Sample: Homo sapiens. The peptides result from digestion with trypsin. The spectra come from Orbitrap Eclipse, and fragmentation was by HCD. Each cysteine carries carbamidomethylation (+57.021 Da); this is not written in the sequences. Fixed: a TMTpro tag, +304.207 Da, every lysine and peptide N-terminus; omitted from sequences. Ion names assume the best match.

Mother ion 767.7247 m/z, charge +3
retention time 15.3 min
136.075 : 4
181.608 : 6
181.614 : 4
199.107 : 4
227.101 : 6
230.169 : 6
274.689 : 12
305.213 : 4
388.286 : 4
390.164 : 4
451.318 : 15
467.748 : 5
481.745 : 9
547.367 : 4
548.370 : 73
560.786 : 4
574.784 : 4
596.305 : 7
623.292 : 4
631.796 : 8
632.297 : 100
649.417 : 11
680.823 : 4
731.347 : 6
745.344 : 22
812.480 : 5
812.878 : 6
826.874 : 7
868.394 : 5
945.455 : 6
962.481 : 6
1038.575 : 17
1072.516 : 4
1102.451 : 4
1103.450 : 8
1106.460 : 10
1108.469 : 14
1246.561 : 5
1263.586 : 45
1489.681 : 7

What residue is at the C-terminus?
Lysine, K.

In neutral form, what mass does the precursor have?
2300.152 Da, which is the difference m/z − 1.00728 multiplied by 3.

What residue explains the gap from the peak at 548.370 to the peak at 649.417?
Here the gap is 101.047, a match for threonine (T) with its residue mass of 101.048.

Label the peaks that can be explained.
136.08 immonium Y, 199.11 int TP, 227.10 int PE, 274.69 y2++, 305.21 intact tag, 390.16 int PEY, 451.32 y1+, 481.75 b5++, 548.37 y2+, 574.78 b6++, 623.29 b7-H2O++, 632.30 b7++, 649.42 y3+, 680.82 b8++, 745.34 b9++, 812.48 y4+, 826.87 b10++, 868.39 b11-H2O++, 945.46 b5-NH3+, 962.48 b5+, 1038.58 y6+, 1246.56 b7-NH3+, 1263.59 b7+, 1489.68 b9+

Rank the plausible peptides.
NREEEWDPEYTPK - secure

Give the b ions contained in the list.
b5, b6, b7, b8, b9 and b10.